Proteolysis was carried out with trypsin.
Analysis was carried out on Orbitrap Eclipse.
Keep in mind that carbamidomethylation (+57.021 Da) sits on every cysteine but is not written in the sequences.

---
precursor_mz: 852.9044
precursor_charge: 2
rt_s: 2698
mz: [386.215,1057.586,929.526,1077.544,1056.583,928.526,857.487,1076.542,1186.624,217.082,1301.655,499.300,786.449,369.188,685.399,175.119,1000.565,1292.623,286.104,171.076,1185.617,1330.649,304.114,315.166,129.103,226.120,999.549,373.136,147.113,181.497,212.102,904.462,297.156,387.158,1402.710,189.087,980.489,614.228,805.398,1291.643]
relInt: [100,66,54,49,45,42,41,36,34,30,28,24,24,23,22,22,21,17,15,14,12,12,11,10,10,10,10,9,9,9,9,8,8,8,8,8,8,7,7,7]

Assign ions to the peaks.
  175.119 y1+ +R
  386.215 y3+ +PN
  499.300 y4+ +I
  685.399 y6+ +SV
  786.449 y7+ +T
  857.487 y8+ +A
  928.526 y9+ +A
  1056.583 y11+ +GA
  1185.617 y12+ +E
  217.082 b2+ +TD
  304.114 b3+ +S
  369.188 y3-NH3+
  286.104 b3-H2O+
  189.087 a2+
  212.102 PN internal
  315.166 AAAT internal
  373.136 DEGA internal

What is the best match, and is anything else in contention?
TDSTDEGAAATSVIPNR
Assignment confidence: 99%